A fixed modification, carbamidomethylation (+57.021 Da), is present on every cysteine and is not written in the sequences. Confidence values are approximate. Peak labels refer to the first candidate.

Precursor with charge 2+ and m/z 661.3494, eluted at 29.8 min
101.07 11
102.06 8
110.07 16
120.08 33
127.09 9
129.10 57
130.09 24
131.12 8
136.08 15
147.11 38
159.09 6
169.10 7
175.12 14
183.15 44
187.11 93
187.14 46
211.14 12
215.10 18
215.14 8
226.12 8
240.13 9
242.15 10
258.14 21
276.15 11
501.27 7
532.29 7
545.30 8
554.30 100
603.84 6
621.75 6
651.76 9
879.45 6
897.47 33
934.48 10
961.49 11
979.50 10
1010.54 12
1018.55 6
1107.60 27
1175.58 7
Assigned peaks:
y1	147.11
y8	897.47
y9	1010.54
y10	1107.60
y10++	554.30
y11++	603.84
b2	215.10
b11	1175.58
y1-H2O	129.10
y1-NH3	130.09
y8-H2O	879.45
y10-H2O++	545.30
a2	187.11
int PI-CO	183.15
int TI-CO	187.14
int PI	211.14
int TI	215.14
Imm-Q	101.07
ID: DVPIGQTITVEK and a sodium ion in place of a proton (+21.982 Da), position not fixed by the fragments, probability 40%
Measured neutral mass: 1320.684 Da

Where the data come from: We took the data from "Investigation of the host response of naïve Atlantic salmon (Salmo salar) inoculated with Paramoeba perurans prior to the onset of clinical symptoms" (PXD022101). The sample is from Salmo salar. The sample: material: blood serum. Protein digestion was performed with trypsin. Recorded with HCD fragmentation (instrument: Q Exactive).